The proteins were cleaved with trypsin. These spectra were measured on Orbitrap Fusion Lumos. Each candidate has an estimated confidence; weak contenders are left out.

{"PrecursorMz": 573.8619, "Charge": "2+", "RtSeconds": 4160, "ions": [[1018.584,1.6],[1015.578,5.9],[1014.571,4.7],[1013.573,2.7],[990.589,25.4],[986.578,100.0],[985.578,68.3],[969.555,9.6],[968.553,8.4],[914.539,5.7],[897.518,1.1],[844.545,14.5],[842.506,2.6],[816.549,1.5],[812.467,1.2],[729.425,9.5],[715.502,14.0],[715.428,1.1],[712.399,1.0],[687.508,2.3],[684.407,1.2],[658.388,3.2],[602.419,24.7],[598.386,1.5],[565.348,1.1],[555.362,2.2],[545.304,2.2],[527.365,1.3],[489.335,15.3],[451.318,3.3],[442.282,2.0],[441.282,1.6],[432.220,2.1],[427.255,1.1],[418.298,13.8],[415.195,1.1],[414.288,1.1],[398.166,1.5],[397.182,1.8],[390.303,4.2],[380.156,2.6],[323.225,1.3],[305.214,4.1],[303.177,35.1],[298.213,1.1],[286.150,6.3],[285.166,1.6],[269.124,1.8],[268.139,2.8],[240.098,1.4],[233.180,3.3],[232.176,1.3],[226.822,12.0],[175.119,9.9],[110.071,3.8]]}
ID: (+304.21)-LALLEQR
Conf.: 99%
Molecular formula: C45[13C]7H92N12[15N]2O14 | Calculated mass: 1145.7093 Da | Bonds covered: 6 of 6 | Observed mass: 1145.709 Da | Residues whose order the peaks leave open: none
Labelled peaks: 303.177 (y2) | 602.419 (b3) | 489.335 (b2) | 844.545 (b5) | 715.502 (b4) | 418.298 (b1) | 175.119 (y1) | 729.425 (y6) | 286.150 (y2-NH3) | 390.303 (a1) | 305.214 (intact tag) | 658.388 (y5) | 687.508 (a4) | 545.304 (y4) | 432.220 (y3) | 285.166 (y2-H2O) | 816.549 (a5) | 298.213 (internal-ALL) | 415.195 (y3-NH3) | 427.255 (internal-ALLE) | 565.348 (precursor-NH3²⁺) | 712.399 (y6-NH3)